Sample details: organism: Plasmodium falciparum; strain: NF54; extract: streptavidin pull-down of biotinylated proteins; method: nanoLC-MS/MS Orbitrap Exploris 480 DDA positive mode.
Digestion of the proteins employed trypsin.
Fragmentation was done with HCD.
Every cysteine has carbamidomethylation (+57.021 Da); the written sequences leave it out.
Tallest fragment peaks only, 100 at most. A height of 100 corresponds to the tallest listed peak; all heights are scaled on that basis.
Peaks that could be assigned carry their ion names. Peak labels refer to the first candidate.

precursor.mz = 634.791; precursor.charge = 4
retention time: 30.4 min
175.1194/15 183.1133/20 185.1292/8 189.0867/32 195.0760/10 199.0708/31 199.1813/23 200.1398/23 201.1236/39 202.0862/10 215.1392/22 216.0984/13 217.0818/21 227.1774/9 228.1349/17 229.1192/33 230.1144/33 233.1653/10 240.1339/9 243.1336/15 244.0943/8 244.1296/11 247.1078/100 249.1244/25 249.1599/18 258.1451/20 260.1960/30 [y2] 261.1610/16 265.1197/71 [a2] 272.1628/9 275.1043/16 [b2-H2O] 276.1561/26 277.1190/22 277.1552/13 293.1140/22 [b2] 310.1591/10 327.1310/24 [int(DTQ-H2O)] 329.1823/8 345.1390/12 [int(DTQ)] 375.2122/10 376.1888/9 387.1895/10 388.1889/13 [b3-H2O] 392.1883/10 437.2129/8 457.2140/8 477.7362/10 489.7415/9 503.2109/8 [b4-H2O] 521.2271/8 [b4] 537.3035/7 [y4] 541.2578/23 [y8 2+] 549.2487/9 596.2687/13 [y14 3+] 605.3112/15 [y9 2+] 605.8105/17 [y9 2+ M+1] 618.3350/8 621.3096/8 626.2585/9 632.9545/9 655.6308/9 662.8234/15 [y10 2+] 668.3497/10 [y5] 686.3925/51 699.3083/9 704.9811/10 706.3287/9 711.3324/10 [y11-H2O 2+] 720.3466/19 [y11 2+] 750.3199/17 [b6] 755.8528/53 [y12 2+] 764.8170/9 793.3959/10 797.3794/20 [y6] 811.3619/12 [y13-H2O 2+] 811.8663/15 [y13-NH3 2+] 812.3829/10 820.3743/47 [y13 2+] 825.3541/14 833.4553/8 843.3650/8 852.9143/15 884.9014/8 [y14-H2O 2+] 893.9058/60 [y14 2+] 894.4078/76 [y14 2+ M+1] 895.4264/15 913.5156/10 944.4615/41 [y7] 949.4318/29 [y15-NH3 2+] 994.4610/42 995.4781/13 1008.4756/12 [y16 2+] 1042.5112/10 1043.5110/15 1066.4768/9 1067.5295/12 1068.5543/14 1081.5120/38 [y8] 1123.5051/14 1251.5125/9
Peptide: EYLDTQFEADDKHFEMNYIK [99%]
Formula: C114H162N26O38S
Intensity explained: 40%
Bond coverage: 14 of 19
Neutral mass: 2535.135 Da
Order not fixed by the main ion series: E1-Y2, L3-D4, T5-Q6, N17-Y18, I19-K20